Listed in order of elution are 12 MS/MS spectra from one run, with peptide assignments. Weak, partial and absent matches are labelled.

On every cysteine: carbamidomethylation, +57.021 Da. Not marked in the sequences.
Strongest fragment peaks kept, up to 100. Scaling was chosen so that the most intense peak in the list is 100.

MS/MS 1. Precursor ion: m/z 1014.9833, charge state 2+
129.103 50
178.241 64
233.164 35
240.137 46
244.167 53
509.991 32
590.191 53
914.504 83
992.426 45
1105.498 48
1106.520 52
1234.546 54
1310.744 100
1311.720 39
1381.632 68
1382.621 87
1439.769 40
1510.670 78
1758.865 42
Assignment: TDDEEEPTVVGN[+0.9840]GTIVGAPK 50%; else IFEKEFELEQENTESR selected as M+1 10%; else anything else 40%
More than one sequence is compatible with the scan.
Matched peaks (first sequence): 244.167 [y2], 914.504 [y10], 1310.744 [y14], 1439.769 [y15], 590.191 [b5], 129.103 [y1-H2O]

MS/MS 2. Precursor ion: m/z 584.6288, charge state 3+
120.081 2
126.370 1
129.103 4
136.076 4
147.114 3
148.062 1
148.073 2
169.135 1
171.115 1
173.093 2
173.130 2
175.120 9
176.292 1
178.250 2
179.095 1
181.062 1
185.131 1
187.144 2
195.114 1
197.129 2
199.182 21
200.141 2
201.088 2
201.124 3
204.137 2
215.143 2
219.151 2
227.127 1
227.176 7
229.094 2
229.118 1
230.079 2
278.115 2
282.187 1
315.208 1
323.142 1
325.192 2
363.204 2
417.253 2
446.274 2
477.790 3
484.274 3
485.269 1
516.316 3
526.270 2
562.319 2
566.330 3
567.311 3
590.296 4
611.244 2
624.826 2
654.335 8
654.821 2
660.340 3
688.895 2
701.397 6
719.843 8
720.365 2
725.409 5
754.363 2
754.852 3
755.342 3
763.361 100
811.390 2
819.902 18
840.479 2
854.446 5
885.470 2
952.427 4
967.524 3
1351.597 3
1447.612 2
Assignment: IISMQEGGNVGQVLER and a sodium ion in place of a proton (+21.982 Da), position not fixed by the fragments 90%
Protein: Probable arginine kinase F46H5.3 (F46H5.3, Q10454)
Matched peaks: 175.120 [y1], 516.316 [y4], 701.397 [y6], 590.296 [y11^2], 719.843 [y13^2], 763.361 [y14^2], 819.902 [y15^2], 227.176 [b2], 952.427 [b9], 754.852 [y14-NH3^2], 811.390 [y15-NH3^2], 199.182 [a2], 173.130 [internal-IS-CO], 201.124 [internal-IS], 229.094 [internal-GGN]

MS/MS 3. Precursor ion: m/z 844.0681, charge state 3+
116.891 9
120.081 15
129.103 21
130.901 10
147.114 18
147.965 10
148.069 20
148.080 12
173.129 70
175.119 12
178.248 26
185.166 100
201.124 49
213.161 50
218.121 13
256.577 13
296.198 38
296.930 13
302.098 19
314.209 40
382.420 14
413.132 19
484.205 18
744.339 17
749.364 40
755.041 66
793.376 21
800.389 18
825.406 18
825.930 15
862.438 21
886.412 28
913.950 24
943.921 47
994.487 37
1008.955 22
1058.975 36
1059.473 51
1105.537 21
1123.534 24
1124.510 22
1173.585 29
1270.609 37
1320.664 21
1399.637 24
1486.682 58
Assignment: LVTVTEN[+0.9840]GEVSEFEAQEKDFEK selected as M+1 90%
Modifications: deamidation on N7
Calculated monoisotopic mass: 2528.1806 Da
Protein: WD_REPEATS_REGION domain-containing protein (CELE_F49D11.10, A7DT40)
Residues whose order the peaks leave open: L1-V2, T5-E6, G8-E9, A15-E21
Matched peaks: 147.114 [y1], 994.487 [y8], 1123.534 [y9], 1270.609 [y10], 1399.637 [y11], 1486.682 [y12], 793.376 [y13^2], 886.412 [y15^2], 943.921 [y16^2], 1058.975 [y18^2], 213.161 [b2], 314.209 [b3], 129.103 [y1-H2O], 1105.537 [y9-H2O], 296.198 [b3-H2O], 185.166 [a2], 173.129 [internal-VT-CO], 201.124 [internal-VT], 302.098 [internal-EN[+0.9840]G], 120.081 [imm F], 1059.473 [y18^2+i]

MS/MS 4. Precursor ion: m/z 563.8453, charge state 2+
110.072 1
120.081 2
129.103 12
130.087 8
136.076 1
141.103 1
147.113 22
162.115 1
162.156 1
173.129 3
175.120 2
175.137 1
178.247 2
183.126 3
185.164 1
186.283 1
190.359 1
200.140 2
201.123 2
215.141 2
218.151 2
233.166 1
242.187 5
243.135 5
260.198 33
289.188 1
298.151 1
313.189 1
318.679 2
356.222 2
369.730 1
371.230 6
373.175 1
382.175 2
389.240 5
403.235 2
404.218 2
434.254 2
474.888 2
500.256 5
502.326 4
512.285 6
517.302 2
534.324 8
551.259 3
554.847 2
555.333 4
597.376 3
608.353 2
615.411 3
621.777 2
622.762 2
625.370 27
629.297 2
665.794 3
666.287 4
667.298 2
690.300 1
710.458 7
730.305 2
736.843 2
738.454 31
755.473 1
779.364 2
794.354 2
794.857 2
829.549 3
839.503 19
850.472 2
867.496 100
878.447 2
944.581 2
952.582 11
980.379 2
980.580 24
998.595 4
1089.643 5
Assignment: no confident match

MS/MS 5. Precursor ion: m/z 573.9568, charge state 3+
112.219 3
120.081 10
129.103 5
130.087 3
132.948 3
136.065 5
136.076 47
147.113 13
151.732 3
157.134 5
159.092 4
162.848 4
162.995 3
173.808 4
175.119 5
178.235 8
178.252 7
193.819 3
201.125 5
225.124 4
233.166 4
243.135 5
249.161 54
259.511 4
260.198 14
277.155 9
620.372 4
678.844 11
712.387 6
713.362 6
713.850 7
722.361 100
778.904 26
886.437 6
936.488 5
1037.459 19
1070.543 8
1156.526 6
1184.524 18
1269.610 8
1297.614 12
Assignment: YLSSAQAIEDAAAFIK and a sodium ion in place of a proton (+21.982 Da), position not fixed by the fragments 90%
Protein: Putative serine protease K12H4.7 (K12H4.7, P34528)
Matched peaks: 147.113 [y1], 260.198 [y2], 620.372 [y6], 886.437 [y8], 1070.543 [y10], 678.844 [y13^2], 722.361 [y14^2], 778.904 [y15^2], 277.155 [b2], 129.103 [y1-H2O], 130.087 [y1-NH3], 713.362 [y14-H2O^2], 713.850 [y14-NH3^2], 249.161 [a2], 201.125 [internal-LS], 120.081 [imm F], 136.076 [imm Y]

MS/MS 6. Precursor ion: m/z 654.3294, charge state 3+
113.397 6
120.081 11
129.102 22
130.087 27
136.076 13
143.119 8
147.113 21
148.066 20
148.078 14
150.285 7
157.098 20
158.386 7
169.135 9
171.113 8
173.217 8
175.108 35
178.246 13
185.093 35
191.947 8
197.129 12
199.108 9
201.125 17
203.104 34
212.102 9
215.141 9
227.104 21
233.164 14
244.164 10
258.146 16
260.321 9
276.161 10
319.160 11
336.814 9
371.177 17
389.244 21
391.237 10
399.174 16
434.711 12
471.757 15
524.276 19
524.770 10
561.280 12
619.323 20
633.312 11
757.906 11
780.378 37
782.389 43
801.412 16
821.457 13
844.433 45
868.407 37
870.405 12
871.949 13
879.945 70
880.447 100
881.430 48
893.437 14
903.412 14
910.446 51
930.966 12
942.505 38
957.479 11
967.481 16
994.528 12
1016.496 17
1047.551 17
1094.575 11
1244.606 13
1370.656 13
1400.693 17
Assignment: TTASSLGVEVLTFEDLEK and a sodium ion in place of a proton (+21.982 Da), position not fixed by the fragments 90%
Protein: Long-chain-fatty-acid--CoA ligase (acs-13, V6CLI5)
Matched peaks: 147.113 [y1], 276.161 [y2], 389.244 [y3], 633.312 [y5], 780.378 [y6], 881.430 [y7], 994.528 [y8], 1244.606 [y10], 1400.693 [y12], 844.433 [y15^2], 879.945 [y16^2], 203.104 [b2], 561.280 [b6], 868.407 [b9], 967.481 [b10], 129.102 [y1-H2O], 130.087 [y1-NH3], 258.146 [y2-H2O], 185.093 [b2-H2O], 175.108 [a2], 120.081 [imm F], 880.447 [y16^2+i]

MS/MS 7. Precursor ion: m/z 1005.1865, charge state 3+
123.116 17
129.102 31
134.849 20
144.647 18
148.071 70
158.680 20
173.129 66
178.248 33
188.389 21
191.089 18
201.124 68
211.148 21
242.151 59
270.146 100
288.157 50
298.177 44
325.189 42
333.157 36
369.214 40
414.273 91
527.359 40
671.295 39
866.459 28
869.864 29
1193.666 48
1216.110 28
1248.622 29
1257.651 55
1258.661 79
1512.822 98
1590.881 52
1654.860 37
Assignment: TVSVPVQLNENAM[+15.9949]TPSDEELTTLLGPLK selected as M+1 55%; else anything else 45%
Matched peaks: 414.273 [y4], 527.359 [y5], 1512.822 [y14], 201.124 [b2], 288.157 [b3], 129.102 [y1-H2O], 270.146 [b3-H2O], 369.214 [b4-H2O], 173.129 [a2], 325.189 [internal-PVQ], 671.295 [internal-PSDEEL]

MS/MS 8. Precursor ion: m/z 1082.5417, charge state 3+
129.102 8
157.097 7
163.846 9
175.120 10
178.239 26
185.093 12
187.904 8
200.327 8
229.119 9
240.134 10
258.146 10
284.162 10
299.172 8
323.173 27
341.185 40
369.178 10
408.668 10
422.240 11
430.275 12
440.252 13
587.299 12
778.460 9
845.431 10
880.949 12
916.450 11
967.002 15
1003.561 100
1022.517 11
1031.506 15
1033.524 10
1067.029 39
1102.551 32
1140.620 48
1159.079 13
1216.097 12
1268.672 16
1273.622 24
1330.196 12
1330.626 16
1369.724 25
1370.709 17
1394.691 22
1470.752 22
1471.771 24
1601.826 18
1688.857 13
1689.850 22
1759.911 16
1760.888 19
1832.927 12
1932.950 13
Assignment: GVTTVELDNLAAETAASMTTQ[+0.9840]HPEYALLAAR 55%; else anything else 45%
Matched peaks: 175.120 [y1], 430.275 [y4], 1003.561 [y9], 1140.620 [y10], 1370.709 [y12], 1471.771 [y13], 1689.850 [y15], 845.431 [y15^2], 1760.888 [y16], 880.949 [y16^2], 916.450 [y17^2], 1932.950 [y18], 967.002 [y18^2], 1031.506 [y19^2], 1067.029 [y20^2], 1102.551 [y21^2], 1159.079 [y22^2], 1216.097 [y23^2], 1273.622 [y24^2], 1394.691 [y26^2], 157.097 [b2], 258.146 [b3], 587.299 [b6], 1022.517 [y19-H2O^2], 240.134 [b3-H2O], 341.185 [b4-H2O], 440.252 [b5-H2O], 129.102 [a2], 229.119 [internal-VE], 299.172 [internal-NLA]

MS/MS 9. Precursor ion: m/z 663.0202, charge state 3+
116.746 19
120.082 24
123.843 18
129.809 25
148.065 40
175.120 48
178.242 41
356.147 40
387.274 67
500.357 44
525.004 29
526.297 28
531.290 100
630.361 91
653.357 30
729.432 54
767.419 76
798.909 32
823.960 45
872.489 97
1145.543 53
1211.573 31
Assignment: GGEPLDIVVNELVVGDIAR with a sodium ion in place of a proton (+21.982 Da) (unlocalised) 90%
Protein: Calcium-transporting ATPase (mca-2, O76833)
Matched peaks: 175.120 [y1], 531.290 [y5], 630.361 [y6], 729.432 [y7], 653.357 [y12^2], 767.419 [y14^2], 823.960 [y15^2], 872.489 [y16^2], 1145.543 [b11]

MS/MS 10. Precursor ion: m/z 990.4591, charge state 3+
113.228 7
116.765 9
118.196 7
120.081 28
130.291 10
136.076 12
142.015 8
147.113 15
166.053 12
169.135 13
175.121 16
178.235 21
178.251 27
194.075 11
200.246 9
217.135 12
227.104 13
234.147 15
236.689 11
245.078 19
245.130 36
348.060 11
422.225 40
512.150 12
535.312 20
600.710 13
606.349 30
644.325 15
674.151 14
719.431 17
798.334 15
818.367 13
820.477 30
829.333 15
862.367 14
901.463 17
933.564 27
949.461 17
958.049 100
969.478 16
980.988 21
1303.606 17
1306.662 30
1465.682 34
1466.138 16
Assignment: N[+0.9840]GVDTEAQLDEDEFVDEEITIALSTSK 85%; else NGVDTEAQ[+0.9840]LDEDEFVDEEITIALSTSK 5%
Modifications: deamidation on N1
Calculated monoisotopic mass: 2968.3561 Da
Protein: Eukaryotic translation initiation factor 3 subunit B (eif-3.B, Q9XWI6)
Residues whose order the peaks leave open: N1-V15, D16-E18, S24-T25
Matched peaks (first sequence): 147.113 [y1], 234.147 [y2], 422.225 [y4], 535.312 [y5], 606.349 [y6], 719.431 [y7], 820.477 [y8], 933.564 [y9], 1306.662 [y12], 798.334 [b8-H2O], 120.081 [imm F]

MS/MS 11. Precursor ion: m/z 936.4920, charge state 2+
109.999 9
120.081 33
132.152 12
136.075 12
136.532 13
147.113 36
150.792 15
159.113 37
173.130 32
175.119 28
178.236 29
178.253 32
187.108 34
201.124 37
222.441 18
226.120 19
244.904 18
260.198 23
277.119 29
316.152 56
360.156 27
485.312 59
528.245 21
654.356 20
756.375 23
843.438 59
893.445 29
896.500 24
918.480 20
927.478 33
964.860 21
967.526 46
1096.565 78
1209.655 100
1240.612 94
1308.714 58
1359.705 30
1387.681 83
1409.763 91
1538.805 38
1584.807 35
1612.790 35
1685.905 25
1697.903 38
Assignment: SVFETVLEALEFPQIK, carrying a sodium ion in place of a proton (+21.982 Da) at an undetermined site 90%
Protein: Probable ATP-citrate synthase (acly-1, P53585)
Matched peaks: 147.113 [y1], 260.198 [y2], 485.312 [y4], 896.500 [y7], 967.526 [y8], 1096.565 [y9], 1209.655 [y10], 1308.714 [y11], 1409.763 [y12], 1538.805 [y13], 1685.905 [y14], 843.438 [y14^2], 187.108 [b2], 1240.612 [b11], 1387.681 [b12], 1612.790 [b14], 159.113 [a2], 1584.807 [a14], 927.478 [parent-H2O^2], 173.130 [internal-TV-CO], 201.124 [internal-TV], 226.120 [internal-PQ], 277.119 [internal-FE], 120.081 [imm F]

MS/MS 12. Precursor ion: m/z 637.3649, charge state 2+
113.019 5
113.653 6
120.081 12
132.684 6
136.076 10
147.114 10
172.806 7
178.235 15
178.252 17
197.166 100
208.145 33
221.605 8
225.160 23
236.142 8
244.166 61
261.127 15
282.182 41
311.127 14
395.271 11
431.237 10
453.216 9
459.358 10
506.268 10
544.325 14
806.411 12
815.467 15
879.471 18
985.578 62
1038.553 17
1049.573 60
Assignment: [+26.0157]-VVGILM[+15.9949]IFDPK 85%; else anything else 15%
Modifications: an acetaldehyde adduct on the N-terminus and oxidation on M6
Calculated monoisotopic mass: 1272.7152 Da
Protein: Secreted protein (perm-2, O44145)
Residues whose order the peaks leave open: V1-V2, L5-I7, F8-D9
Matched peaks: 147.114 [y1], 244.166 [y2], 506.268 [y4], 879.471 [y7], 1049.573 [y9], 225.160 [b2], 282.182 [b3], 395.271 [b4], 815.467 [y7-CH4SO], 431.237 [y7-H2O^2], 985.578 [y9-CH4SO], 197.166 [a2], 261.127 [internal-LM[+15.9949]], 120.081 [imm F]

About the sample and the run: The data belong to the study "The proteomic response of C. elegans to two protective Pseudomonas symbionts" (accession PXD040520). The material is from Caenorhabditis elegans. The study asks how two protective Pseudomonas isolates from the natural C. elegans microbiota change the host proteome. Wild-type worms were raised on peptone-free medium plates with lawns of P. lurida MYb11, P. fluorescens MYb115 or the control E. coli OP50, and were harvested as young adults, with four biological replicates per diet. Sample details: material: whole body; genotype: wild type; treatment: Pseudomonas lurida MYb11; time: 12 h post L4 (young adult); medium: peptone-free medium plates. The enzyme used for digestion was trypsin. The peptide ions were fragmented by HCD; the mass spectrometer was Orbitrap Fusion Lumos.